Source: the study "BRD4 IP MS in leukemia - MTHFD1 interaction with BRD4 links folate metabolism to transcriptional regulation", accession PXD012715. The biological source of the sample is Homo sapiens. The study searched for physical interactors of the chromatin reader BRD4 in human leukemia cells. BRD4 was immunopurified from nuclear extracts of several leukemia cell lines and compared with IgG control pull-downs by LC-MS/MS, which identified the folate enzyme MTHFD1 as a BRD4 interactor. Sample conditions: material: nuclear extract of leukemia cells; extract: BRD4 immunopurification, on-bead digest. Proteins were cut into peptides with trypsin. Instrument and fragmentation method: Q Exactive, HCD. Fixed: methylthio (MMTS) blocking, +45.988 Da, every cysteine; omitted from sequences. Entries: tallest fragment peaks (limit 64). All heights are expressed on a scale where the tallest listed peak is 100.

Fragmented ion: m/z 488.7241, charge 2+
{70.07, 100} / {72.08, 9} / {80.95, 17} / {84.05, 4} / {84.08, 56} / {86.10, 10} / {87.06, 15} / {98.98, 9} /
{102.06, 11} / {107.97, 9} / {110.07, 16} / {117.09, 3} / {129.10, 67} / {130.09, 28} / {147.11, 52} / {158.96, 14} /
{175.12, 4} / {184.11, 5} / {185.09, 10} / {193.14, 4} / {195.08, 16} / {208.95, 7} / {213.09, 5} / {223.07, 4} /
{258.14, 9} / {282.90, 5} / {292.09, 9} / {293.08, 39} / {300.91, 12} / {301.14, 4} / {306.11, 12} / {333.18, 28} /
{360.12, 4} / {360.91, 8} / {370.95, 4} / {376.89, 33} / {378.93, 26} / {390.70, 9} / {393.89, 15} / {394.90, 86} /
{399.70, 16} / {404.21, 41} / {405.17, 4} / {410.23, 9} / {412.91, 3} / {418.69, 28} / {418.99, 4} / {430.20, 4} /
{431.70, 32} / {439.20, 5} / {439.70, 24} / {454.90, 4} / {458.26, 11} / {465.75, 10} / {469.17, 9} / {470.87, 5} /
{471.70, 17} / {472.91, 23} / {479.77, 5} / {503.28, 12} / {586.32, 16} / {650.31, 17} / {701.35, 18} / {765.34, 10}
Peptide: NPDM[Oxidation]VAGEK
Estimated probability: 99%
Mods: oxidation on M4
Calculated monoisotopic mass: 975.4331 Da
Precursor mass error: +0.5 ppm
Cleavages seen: 7 of 8
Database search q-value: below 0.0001
From protein: Eukaryotic translation initiation factor 2 subunit 2 (EIF2S2, P20042)
Location: 191-199
Precursor neutral mass: 975.434 Da
Residues the ladder does not order: G7-E8
Fragment ions:
70.07	immonium P
129.10	y1-H2O
84.08	immonium K-NH3
147.11	y1
404.21	y4
431.70	y8^2
130.09	y1-NH3
333.18	y3
701.35	y7-CH4SO
650.31	y6
195.08	b2-NH3
586.32	y6-CH4SO
399.70	y8-CH4SO^2
87.06	a1
503.28	y5
102.06	immonium E
765.34	y7
72.08	immonium V
258.14	y2-H2O
184.11	a2
84.05	immonium E-H2O
360.12	int PDM[Oxidation]